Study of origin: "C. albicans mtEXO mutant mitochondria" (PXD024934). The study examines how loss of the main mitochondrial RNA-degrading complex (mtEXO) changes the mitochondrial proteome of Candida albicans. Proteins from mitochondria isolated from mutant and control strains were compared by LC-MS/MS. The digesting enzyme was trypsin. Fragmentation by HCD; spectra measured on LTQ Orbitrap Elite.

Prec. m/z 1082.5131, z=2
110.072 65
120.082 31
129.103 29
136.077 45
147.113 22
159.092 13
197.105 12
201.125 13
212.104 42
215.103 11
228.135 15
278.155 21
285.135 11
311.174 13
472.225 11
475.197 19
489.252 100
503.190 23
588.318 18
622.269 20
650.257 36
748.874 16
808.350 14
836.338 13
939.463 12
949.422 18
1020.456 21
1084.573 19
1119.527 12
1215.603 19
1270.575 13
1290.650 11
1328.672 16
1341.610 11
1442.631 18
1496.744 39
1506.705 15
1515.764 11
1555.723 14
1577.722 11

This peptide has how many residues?
The peptide has 18 residues.

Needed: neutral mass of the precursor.
(m/z − 1.00728) × 2 = 2163.012 Da.

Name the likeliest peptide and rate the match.
- DYSHFWLAVLDNDVPNMK (confidence 99%)

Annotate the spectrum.
ion	m/z
immonium H	110.072
immonium F	120.082
y1-18	129.103
immonium Y	136.077
y1	147.113
immonium W	159.092
int PN	212.104
int DV	215.103
y2	278.155
int HF	285.135
int VPN	311.174
y4-17	472.225
a4	475.197
y4	489.252
b4	503.190
y5	588.318
b5	650.257
y13-18^2	748.874
b6	836.338
b7	949.422
b8	1020.456
b9	1119.527
y11	1215.603
y13-18	1496.744

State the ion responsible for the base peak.
m/z 489.252 is identified as y4, representing the last 4 residues (PNMK), charge 1+.

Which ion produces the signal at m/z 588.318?
Peak m/z 588.318 -> y5: the last 5 residues (VPNMK), charge 1+.

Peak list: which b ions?
b4, b5, b6, b7, b8 and b9.